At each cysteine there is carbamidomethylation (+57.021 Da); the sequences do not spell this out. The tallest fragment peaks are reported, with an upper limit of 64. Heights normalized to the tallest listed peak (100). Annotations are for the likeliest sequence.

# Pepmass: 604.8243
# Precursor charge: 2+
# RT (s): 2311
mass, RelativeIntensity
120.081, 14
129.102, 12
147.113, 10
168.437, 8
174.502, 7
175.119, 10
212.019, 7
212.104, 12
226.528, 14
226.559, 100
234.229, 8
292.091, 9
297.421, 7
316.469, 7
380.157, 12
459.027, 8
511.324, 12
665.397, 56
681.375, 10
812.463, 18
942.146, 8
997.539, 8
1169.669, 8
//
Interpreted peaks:
147.113 → y1
511.324 → y5
665.397 → y7
812.463 → y8
997.539 → y10
212.104 → b2
129.102 → y1-H2O
380.157 → b4-NH3
120.081 → imm F
Possible identities:
1) NPNAFPGPPVAK	strong
PTMs: none | Monoisotopic mass: 1207.6350 Da | Bond coverage: 5 of 11 | Source protein: Uncharacterized protein (FOMPIDRAFT_1035210, S8EH28) | Observed mass: 1207.634 Da | Order not shown by the fragments: N1-P2, N3-A4, P6-G7, P8-A11

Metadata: Organism of origin: Fomitopsis pinicola. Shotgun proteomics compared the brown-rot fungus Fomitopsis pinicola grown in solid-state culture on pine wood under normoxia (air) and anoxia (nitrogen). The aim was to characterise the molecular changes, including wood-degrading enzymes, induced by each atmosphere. Protease for the digest: trypsin. The instrument in this experiment was Orbitrap Exploris 480.